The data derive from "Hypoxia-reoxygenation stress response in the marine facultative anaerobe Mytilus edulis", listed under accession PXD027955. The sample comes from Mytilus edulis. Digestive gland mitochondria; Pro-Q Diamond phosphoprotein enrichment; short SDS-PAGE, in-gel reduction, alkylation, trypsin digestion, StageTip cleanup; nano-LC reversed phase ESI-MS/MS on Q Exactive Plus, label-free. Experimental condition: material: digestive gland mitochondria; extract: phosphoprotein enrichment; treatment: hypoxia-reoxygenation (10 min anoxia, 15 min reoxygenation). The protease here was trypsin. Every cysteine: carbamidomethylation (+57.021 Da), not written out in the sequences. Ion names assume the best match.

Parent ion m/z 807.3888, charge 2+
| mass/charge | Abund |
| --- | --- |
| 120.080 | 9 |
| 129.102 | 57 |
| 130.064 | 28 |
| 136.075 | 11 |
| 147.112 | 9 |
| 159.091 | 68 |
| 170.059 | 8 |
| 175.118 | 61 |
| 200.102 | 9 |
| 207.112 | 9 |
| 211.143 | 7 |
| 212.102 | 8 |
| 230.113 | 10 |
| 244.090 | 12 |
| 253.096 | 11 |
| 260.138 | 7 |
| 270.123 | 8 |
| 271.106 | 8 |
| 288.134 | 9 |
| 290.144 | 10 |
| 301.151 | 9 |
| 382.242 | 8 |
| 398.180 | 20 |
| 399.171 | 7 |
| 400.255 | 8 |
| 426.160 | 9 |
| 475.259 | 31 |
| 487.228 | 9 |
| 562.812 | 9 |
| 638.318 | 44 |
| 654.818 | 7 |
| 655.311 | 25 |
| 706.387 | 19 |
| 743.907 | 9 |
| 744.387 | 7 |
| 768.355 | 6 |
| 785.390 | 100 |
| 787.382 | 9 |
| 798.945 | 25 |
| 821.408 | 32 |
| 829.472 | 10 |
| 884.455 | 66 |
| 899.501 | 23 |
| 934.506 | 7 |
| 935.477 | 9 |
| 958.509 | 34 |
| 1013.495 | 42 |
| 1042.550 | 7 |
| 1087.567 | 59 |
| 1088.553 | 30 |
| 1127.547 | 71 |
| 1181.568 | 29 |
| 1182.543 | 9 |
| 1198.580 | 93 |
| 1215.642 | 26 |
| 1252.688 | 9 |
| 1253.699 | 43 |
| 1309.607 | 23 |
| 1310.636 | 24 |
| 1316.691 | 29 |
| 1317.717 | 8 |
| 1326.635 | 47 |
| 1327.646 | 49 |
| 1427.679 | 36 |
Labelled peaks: 175.118: y1, 290.144: y2, 475.259: y4, 638.318: y5, 785.390: y6, 884.455: y7, 1013.495: y8, 1127.547: y9, 1198.580: y10, 1326.635: y11, 1427.679: y12, 288.134: b2, 487.228: b4, 768.355: y6-17, 1309.607: y11-17, 654.818: y11-18^2, 655.311: y11-17^2, 270.123: b2-18, 398.180: b3-18, 260.138: a2, 200.102: internal QA, 212.102: internal TQ-18, 230.113: internal TQ, 244.090: internal NE, 301.151: internal TQA, 120.080: F immonium, 136.075: Y immonium, 159.091: W immonium, 1327.646: y11 iso1
Call: WTQANEVFYGKDR, confident, 99%
Bond coverage: 11 of 12 | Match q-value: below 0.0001 | Protein match: ATP synthase subunit b (MEDL_26226, A0A8S3S1F7) | Observed mass: 1612.763 Da | Residues whose order the peaks leave open: G10-K11